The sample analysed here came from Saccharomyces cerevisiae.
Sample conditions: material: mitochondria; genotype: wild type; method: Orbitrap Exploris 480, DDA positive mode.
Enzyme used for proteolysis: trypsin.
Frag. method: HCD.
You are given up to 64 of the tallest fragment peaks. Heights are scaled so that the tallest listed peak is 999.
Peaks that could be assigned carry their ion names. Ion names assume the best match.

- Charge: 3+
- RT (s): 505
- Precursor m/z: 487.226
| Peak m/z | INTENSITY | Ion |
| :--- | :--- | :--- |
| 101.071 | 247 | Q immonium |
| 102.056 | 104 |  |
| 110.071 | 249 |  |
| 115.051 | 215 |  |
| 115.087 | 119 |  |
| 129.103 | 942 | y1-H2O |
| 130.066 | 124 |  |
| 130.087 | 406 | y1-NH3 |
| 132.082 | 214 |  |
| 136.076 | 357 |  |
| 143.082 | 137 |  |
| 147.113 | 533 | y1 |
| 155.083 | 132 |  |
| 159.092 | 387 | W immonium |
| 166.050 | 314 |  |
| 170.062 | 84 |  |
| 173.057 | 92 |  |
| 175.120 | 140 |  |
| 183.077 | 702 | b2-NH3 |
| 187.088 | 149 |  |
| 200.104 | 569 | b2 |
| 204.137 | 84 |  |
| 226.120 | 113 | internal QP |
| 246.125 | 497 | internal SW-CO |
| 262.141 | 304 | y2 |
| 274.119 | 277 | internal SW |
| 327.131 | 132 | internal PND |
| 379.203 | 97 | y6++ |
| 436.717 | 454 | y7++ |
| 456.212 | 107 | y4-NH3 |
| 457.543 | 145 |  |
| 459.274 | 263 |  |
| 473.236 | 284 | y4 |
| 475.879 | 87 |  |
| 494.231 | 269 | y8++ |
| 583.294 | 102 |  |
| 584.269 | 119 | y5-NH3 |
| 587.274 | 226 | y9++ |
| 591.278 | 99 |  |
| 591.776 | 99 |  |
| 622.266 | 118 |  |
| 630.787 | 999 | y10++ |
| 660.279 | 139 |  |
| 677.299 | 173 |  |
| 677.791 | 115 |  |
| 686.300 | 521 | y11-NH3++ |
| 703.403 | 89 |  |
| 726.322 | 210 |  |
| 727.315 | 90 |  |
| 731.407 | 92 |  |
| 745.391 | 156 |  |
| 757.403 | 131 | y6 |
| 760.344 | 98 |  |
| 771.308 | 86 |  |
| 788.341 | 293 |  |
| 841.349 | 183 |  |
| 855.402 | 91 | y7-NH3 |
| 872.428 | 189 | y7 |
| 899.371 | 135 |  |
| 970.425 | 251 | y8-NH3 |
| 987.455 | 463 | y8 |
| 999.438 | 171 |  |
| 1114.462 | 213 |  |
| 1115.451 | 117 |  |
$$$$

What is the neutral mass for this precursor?
Mass (neutral) 1458.656 Da, computed as (m/z − 1.00728) × 3.

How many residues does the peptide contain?
Length: 12 residues.

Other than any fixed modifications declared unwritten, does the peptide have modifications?
The answer is no.

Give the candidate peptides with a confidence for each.
AQSWDDRQPNDK
Estimated confidence: 99%

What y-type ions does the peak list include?
y1, y2, y4, y6, y7, y8, y9 and y10.